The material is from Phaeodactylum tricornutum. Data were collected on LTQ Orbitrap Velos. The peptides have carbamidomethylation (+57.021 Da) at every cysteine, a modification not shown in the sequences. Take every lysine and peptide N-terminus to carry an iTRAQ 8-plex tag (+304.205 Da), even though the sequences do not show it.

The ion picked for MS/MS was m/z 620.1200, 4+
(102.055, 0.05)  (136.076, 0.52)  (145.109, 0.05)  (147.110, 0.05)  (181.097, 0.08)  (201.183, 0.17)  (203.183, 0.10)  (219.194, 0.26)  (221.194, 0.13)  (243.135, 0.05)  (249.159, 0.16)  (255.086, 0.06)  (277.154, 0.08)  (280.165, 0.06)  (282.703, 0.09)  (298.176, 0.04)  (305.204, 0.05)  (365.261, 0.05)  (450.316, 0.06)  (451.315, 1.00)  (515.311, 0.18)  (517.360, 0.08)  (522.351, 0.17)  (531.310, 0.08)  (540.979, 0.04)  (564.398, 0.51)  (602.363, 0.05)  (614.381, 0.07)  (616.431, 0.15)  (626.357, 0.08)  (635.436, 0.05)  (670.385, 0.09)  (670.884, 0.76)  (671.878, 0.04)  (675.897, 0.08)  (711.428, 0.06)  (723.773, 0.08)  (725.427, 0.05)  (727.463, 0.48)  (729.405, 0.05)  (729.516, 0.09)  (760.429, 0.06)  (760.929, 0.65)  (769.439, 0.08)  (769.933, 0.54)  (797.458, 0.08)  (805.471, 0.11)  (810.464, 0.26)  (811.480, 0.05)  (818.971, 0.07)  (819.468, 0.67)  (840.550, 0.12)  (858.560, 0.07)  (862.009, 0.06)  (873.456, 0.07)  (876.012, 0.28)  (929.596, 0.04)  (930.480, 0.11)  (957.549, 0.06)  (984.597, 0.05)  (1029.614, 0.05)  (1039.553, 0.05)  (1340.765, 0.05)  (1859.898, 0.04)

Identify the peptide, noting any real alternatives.
EKYPDVPTVIYIK
How sure: very strong

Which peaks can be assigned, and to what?
imm(E) at 102.055, imm(Y) at 136.076, internal-IY-CO at 249.159, internal-IY at 277.154, internal-VPT-H2O at 280.165, y2++ at 282.703, internal-VPT at 298.176, y1+ at 451.315, b3++ at 515.311, y2+ at 564.398, b6++ at 670.884, y3+ at 727.463, b8-H2O++ at 760.929, b8++ at 769.933, y11-H2O++ at 797.458, b9-H2O++ at 810.464, b9++ at 819.468, y4+ at 840.550, b10++ at 876.012, b11++ at 957.549, b3+ at 1029.614, b6+ at 1340.765